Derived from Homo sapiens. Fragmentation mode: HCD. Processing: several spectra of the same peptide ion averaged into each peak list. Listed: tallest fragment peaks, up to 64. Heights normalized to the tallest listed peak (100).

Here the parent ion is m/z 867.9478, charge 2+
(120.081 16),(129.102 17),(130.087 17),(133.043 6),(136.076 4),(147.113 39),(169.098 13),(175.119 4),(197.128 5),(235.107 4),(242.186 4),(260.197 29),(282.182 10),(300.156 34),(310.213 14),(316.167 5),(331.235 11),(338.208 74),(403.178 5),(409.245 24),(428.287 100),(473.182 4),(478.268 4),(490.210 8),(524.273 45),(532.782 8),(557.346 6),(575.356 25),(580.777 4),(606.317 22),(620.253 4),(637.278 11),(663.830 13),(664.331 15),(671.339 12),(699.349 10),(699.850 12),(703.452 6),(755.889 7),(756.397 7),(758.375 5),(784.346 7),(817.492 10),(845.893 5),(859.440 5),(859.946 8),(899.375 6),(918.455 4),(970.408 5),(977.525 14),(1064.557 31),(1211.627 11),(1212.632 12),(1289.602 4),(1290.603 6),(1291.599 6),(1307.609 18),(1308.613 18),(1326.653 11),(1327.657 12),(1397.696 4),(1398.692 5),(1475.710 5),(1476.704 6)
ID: Q[Gln->pyro-Glu]LLADFSC[Carbamidomethyl]NKFPAIK
Conf.: 99%
Formula: C80H123N19O22S
Share of listed intensity explained: 93%
Bonds covered: 13 of 14
Protein match: Protein-glutamine gamma-glutamyltransferase E (TGM3, Q08188)
Protein's organism: Homo sapiens
Annotated peaks: 120.08 (Imm-F), 129.10 (y(1)-H2O), 130.09 (y(1)-NH3), 133.04 (Imm-C(cam)), 147.11 (y(1)), 169.10 (PA internal), 197.13 (a(2)), 235.11 (FS internal), 242.19 (y(2)-H2O), 260.20 (y(2)), 282.18 (PAI internal), 300.16 (LAD internal), 310.21 (a(3)), 316.17 (FPA internal), 331.24 (y(3)), 338.21 (b(3)), 403.18 (C[Carbamidomethyl]NK internal), 409.25 (b(4)), 428.29 (y(4)), 490.21 (SC[Carbamidomethyl]NK internal), 524.27 (b(5)), 532.78 (y(9)++), 575.36 (y(5)), 580.78 (b(10)++), 606.32 (y(10)++), 663.83 (y(11)++), 664.33 (y(11)++ isotope), 671.34 (b(6)), 699.35 (y(12)++), 699.85 (y(12)++ isotope), 703.45 (y(6)), 755.89 (y(13)++), 756.40 (y(13)++ isotope), 758.38 (b(7)), 817.49 (y(7)), 859.44 (p-NH3++), 859.95 (p-NH3++ isotope), 977.53 (y(8)), 1064.56 (y(9)), 1211.63 (y(10)), 1212.63 (y(10) isotope), 1289.60 (b(11)-H2O), 1290.60 (b(11)-H2O isotope), 1291.60 (b(11)-H2O 2nd isotope), 1307.61 (b(11)), 1308.61 (b(11) isotope), 1326.65 (y(11)), 1327.66 (y(11) isotope), 1397.70 (y(12)), 1398.69 (y(12) isotope), 1475.71 (b(13)), 1476.70 (b(13) isotope)